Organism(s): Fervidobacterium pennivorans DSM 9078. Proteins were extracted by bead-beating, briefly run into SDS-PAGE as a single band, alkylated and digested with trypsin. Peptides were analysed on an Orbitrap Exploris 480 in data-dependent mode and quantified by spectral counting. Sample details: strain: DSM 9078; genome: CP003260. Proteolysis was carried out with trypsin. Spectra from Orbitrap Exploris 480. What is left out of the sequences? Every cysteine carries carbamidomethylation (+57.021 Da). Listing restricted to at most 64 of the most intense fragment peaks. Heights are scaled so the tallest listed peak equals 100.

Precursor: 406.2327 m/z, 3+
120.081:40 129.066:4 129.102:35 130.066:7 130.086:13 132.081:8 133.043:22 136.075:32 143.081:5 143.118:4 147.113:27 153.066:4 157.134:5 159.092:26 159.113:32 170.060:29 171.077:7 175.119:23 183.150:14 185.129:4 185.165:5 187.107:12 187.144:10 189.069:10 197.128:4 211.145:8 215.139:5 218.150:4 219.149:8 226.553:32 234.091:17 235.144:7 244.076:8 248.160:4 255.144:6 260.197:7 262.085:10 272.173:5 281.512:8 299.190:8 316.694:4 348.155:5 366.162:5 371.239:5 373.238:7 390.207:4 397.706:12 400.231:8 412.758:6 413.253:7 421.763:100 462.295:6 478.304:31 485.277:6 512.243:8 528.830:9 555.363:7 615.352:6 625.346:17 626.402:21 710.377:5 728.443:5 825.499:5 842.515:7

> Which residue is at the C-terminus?
Arginine, i.e. R.

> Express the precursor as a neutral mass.
1215.676 Da; that is (m/z − 1.00728) times 3.

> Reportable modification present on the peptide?
No modifications to list.

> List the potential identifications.
CTLPLTSIRR (firm)

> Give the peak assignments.
y7^2 = 421.76, y8^2 = 478.30, y1 = 175.12, a1 = 133.04, a2 = 234.09, b2 = 262.09, y9^2 = 528.83, p-H2O^3 = 400.23, b2-H2O = 244.08, y7^3 = 281.51, y6^2 = 373.24, y7-NH3^2 = 413.25, y7 = 842.52, y7-H2O^2 = 412.76, y5-NH3 = 615.35, y6-NH3 = 728.44, y7-NH3 = 825.50, y5^2 = 316.69